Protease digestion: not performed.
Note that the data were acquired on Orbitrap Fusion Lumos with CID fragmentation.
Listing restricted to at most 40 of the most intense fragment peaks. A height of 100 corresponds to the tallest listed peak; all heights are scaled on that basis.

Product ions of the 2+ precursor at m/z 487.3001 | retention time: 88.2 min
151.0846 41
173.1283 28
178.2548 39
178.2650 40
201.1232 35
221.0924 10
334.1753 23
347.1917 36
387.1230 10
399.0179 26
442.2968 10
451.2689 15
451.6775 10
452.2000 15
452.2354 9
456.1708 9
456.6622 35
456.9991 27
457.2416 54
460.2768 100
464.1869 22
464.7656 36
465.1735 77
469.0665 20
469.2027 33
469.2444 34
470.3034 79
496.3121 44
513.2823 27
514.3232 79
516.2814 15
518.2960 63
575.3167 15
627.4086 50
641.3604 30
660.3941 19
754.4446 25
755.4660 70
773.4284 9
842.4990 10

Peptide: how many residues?
It contains 9 residues.

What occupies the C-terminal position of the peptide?
The residue is leucine or isoleucine (L/I).

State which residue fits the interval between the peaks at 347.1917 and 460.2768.
For a gap of 113.0851, the match is leucine or isoleucine (L/I), with residue mass 113.0841.

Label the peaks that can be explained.
173.1283 = a2; 201.1232 = b2; 347.1917 = y3; 460.2768 = y4; 496.3121 = b5-H2O; 514.3232 = b5; 627.4086 = b6; 660.3941 = y6; 755.4660 = y7-H2O; 842.4990 = b8

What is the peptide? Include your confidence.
{"TVISILNTI": "good"}